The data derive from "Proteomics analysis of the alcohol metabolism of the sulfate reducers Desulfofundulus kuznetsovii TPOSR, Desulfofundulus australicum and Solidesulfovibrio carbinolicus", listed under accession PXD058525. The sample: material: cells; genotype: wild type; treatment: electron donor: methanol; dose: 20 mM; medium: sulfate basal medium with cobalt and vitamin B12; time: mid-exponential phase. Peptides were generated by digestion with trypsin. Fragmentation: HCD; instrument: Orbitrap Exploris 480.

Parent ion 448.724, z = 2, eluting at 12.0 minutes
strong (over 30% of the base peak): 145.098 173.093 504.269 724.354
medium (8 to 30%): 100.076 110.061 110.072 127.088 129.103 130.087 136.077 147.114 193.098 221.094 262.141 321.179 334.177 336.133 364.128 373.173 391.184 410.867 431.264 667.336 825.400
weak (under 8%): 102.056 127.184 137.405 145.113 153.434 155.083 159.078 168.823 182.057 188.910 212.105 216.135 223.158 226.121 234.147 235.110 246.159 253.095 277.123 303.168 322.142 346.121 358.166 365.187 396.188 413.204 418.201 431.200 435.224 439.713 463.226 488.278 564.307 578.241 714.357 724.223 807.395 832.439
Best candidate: ATGYIEDK
Confidence in the match: 99%
Chemical formula: C39H61N9O15; Cleavages seen: 7 of 7; Protein match: Lipoprotein (C3Y92_02590, A0A4P6HIH3); Location: 202-209; Order not fixed by the main ion series: none
Ions assigned: immonium E at 102.056; y1-H2O at 129.103; y1-NH3 at 130.087; immonium Y at 136.077; a2 at 145.098; y1 at 147.114; b2-H2O at 155.083; int TG at 159.078; b2 at 173.093; int GY-CO at 193.098; b3-H2O at 212.105; int GY at 221.094; y2 at 262.141; int TGY at 322.142; int GYI at 334.177; int IED at 358.166; y3-H2O at 373.173; y3 at 391.184; y7++ at 413.204; int TGYI at 435.224; y4 at 504.269; y5 at 667.336; y6 at 724.354; y7-H2O at 807.395; y7 at 825.400